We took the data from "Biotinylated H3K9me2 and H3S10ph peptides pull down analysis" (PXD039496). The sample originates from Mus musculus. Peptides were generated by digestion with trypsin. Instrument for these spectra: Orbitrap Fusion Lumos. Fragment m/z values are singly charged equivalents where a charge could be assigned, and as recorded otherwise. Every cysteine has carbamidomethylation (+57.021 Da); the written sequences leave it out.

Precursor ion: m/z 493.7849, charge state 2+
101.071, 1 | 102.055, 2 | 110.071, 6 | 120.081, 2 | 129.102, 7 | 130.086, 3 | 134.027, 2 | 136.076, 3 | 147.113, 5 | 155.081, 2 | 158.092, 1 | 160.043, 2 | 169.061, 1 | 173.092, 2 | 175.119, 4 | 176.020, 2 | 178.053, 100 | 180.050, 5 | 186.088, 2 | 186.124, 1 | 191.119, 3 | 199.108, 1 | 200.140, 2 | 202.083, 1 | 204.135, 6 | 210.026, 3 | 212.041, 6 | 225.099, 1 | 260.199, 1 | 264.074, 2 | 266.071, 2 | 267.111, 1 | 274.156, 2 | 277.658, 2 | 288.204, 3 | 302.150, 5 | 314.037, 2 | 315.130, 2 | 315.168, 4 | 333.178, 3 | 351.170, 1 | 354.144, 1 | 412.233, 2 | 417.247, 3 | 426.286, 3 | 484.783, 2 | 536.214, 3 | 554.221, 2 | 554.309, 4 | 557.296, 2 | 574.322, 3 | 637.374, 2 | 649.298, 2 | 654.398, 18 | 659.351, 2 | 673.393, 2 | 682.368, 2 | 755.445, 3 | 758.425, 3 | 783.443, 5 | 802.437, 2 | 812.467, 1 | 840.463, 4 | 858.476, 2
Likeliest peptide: RIGVLDEGK (firm)
Bond coverage: 4 of 8
From protein: Small ribosomal subunit protein uS4 (Rps9, Q6ZWN5)
Location: 83-91
Protein's organism: Mus musculus
Neutral mass: 985.555 Da
Peptide ends: one end was not made by the enzyme
Order taken from the database: R1-V4, L5-D6
Fragment assignments: 102.06 is imm E | 129.10 is y1-H2O | 130.09 is y1-NH3 | 147.11 is y1 | 186.12 is y2-H2O | 204.14 is y2 | 315.17 is y3-H2O | 333.18 is y3 | 426.29 is b4 | 484.78 is prec-H2O++ | 637.37 is b6-NH3 | 654.40 is b6 | 755.45 is a7 | 783.44 is b7 | 812.47 is y8-H2O | 840.46 is b8